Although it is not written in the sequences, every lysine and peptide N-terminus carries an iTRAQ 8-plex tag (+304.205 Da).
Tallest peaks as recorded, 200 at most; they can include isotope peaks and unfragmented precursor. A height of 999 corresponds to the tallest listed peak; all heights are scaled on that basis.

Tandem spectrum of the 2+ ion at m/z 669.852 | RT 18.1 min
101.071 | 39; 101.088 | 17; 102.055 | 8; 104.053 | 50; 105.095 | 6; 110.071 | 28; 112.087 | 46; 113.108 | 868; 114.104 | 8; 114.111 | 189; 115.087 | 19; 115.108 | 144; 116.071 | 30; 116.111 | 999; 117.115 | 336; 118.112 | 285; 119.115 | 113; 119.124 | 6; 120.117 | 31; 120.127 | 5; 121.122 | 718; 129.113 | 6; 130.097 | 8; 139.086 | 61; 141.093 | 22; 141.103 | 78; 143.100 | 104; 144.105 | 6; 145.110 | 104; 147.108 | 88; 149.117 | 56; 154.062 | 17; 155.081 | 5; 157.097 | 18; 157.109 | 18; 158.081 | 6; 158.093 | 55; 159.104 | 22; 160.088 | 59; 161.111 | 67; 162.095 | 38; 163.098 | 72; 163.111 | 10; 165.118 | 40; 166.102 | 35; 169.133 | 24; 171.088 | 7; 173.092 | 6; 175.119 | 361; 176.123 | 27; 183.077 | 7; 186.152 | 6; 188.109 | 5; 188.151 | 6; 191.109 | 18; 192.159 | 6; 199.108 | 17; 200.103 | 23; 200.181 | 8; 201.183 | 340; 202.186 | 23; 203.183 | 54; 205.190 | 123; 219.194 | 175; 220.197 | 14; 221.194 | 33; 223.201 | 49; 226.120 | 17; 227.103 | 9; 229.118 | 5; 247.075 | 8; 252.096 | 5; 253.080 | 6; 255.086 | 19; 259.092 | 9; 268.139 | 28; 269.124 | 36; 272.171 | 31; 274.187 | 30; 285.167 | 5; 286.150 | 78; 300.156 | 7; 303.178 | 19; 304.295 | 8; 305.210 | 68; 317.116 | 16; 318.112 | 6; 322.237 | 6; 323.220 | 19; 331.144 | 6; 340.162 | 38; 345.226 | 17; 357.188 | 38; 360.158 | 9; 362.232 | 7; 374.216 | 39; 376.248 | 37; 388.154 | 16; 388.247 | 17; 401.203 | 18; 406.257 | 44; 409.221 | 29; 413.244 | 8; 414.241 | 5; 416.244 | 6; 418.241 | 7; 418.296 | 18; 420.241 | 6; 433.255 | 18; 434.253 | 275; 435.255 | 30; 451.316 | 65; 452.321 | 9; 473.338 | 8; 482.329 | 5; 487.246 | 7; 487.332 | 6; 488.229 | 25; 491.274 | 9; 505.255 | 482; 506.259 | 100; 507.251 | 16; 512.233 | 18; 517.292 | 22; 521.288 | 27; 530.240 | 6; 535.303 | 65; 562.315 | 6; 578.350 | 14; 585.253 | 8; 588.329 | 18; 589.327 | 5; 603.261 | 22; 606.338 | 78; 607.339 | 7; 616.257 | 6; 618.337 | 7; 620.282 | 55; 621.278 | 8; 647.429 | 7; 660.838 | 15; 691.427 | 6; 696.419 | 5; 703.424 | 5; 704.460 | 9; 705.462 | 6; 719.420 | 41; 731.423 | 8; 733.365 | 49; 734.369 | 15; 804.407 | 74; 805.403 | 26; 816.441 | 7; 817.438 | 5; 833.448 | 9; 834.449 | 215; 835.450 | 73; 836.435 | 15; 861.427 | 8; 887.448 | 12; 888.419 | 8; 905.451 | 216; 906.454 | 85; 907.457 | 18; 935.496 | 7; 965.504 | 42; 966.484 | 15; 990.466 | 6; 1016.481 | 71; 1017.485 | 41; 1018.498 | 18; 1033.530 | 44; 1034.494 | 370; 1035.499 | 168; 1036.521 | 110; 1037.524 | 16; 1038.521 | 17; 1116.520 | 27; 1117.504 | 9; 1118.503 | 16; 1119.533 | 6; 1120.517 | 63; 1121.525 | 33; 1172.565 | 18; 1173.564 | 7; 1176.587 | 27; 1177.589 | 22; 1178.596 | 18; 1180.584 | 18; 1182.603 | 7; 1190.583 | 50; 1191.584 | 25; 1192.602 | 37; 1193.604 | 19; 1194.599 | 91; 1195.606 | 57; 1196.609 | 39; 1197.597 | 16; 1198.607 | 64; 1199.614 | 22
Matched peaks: 175.12: y1 | 303.18: y2 | 374.22: y3 | 505.26: y4 | 620.28: y5 | 733.37: y6 | 804.41: y7 | 905.45: y8 | 434.25: b1 | 535.30: b2 | 606.34: b3 | 719.42: b4 | 834.45: b5 | 965.50: b6 | 1036.52: b7 | 157.11: y1-H2O | 158.09: y1-NH3 | 285.17: y2-H2O | 286.15: y2-NH3 | 357.19: y3-NH3 | 487.25: y4-H2O | 488.23: y4-NH3 | 603.26: y5-NH3 | 887.45: y8-H2O | 888.42: y8-NH3 | 517.29: b2-H2O | 588.33: b3-H2O | 816.44: b5-H2O | 406.26: a1 | 578.35: a3 | 691.43: a4 | 660.84: precursor-H2O^2+ | 155.08: int. TA-H2O | 173.09: int. TA | 200.10: int. AQ | 229.12: int. LD | 247.08: int. DM | 300.16: int. ALD | 318.11: int. DMA | 331.14: int. MAQ | 360.16: int. LDM | 401.20: int. TALD | 101.07: imm(Q) | 102.06: imm(E) | 104.05: imm(M) | 112.09: imm(R-NH3) | 129.11: imm(R) | 305.21: whole tag | 113.11: reporter | 114.10: reporter | 114.11: reporter | 115.11: reporter | 116.11: reporter | 117.12: reporter | 118.11: reporter | 119.12: reporter | 120.12: reporter | 121.12: reporter | 176.12: y1 M+1 | 435.26: b1 M+1 | 506.26: y4 M+1 | 589.33: b3-H2O M+1 | 607.34: b3 M+1 | 734.37: y6 M+1 | 817.44: b5-H2O M+1 | 835.45: b5 M+1 | 906.45: y8 M+1 | 907.46: y8 M+2 | 1037.52: b7 M+1 | 1038.52: b7 M+2
Possible sequences:
1) ETALDMAQR	99%
Elemental formula: C48[13C]7H95N16[15N]O19S
Calculated mass: 1337.6916 Da
Intensity explained: 63%

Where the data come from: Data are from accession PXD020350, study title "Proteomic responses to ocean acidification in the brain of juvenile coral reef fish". Organism: Acanthochromis polyacanthus. Sample details: material: whole brain; time: juvenile, 5 weeks old; extract: protein, tryptic peptides, SCX fractionated; mixed channels: control and elevated CO2 (short-term, long-term, inter-generational) for sensitive and tolerant parental phenotypes. Proteins were subjected to digestion with trypsin. The mass spectrometer used for acquisition was Q Exactive HF.